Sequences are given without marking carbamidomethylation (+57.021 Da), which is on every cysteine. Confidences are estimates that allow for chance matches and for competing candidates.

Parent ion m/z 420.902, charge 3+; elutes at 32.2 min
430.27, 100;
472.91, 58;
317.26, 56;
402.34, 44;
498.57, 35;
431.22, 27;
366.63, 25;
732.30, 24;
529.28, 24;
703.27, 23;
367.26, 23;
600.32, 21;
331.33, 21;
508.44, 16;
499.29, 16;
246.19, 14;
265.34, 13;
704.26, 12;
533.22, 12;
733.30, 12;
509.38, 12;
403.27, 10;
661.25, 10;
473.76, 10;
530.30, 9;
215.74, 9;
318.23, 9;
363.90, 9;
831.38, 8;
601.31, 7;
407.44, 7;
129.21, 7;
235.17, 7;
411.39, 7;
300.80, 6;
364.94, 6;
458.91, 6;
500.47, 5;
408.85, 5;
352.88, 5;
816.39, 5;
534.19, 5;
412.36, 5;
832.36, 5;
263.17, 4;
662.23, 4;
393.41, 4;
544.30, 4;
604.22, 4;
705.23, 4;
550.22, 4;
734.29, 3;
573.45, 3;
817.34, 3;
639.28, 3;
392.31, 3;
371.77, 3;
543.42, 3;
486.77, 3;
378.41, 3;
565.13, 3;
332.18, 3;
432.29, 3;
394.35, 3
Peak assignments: y2+ 246.19; y3+ 317.26; y4+ 430.27; y4++ 215.74; y5+ 529.28; y5++ 265.34; y6+ 600.32; y6++ 300.80; b4+ 402.34; b5+ 533.22; b6+ 661.25; b6++ 331.33; b7+ 732.30; b7++ 366.63; b8+ 831.38; b9++ 472.91; b10++ 508.44; b10-H2O++ 499.29; b4+ 13C 403.27; y4+ 13C 431.22; y5+ 13C 530.30; b5+ 13C 534.19; y6+ 13C 601.31; b6+ 13C 662.23; b7+ 13C 733.30; b8+ 13C 832.36
Best match: KMAAMQAVLAAR
Confidence in the match: very high
Next best: -
Modified residues: none; Molecular formula: C53H97N17O14S2; Backbone bonds with an ion: 7 of 11; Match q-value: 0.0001; From protein: Alpha-amylase (CHLRE_08g362450v5, A0A2K3DGK5); Location: 256-267; Observed mass: 1259.684 Da

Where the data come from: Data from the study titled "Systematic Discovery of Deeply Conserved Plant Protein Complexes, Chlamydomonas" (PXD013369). The biological material was derived from Chlamydomonas reinhardtii. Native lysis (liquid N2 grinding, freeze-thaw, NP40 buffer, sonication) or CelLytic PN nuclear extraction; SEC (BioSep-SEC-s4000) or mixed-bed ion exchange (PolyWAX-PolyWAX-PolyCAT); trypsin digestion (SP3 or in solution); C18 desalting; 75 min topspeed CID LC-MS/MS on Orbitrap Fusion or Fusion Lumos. Conditions of this sample: run type: fraction series; material: whole cells; fraction: 50. Peptides were produced with trypsin as the protease. Fragmentation method: CID. Fragments were measured at unit resolution, so match them within 0.5 m/z.